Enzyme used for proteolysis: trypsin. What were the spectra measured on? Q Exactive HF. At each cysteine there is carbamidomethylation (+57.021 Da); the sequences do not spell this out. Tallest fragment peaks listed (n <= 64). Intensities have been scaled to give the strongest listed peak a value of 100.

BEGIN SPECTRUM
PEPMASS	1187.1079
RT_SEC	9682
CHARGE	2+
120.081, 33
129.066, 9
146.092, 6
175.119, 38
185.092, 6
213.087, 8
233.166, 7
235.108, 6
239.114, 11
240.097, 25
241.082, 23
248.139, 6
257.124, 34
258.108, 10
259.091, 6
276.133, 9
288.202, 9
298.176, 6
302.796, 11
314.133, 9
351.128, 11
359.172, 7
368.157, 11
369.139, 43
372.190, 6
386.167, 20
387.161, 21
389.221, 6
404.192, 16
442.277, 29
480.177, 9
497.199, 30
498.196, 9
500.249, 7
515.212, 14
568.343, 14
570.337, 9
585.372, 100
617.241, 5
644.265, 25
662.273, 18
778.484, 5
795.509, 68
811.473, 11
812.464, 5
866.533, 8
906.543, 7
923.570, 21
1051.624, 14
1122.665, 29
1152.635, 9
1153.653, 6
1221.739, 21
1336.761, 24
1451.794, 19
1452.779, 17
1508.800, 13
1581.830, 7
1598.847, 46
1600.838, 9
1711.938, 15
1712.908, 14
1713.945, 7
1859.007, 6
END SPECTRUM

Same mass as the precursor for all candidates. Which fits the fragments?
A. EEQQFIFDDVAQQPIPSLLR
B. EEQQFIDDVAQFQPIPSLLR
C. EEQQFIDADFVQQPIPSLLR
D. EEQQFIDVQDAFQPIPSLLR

Answer: A

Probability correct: 0.99
Marked peaks: 120.08: immonium F | 175.12: y1 | 185.09: internal PS | 240.10: internal EQ-H2O | 241.08: b2-H2O | 248.14: internal QF-CO | 257.12: internal QQ | 258.11: internal EQ | 259.09: b2 | 276.13: internal QF | 288.20: y2 | 298.18: internal IPS | 368.16: internal EQQ-H2O | 369.14: b3-H2O | 386.17: internal EQQ | 389.22: internal QFI | 404.19: internal QQF | 497.20: b4-H2O | 515.21: b4 | 568.34: y5-NH3 | 585.37: y5 | 644.27: b5-H2O | 662.27: b5 | 778.48: y7-NH3 | 795.51: y7 | 906.54: y8-NH3 | 923.57: y8 | 1051.62: y9 | 1122.67: y10 | 1221.74: y11 | 1336.76: y12 | 1451.79: y13 | 1581.83: y14-NH3 | 1598.85: y14 | 1711.94: y15 | 1859.01: y16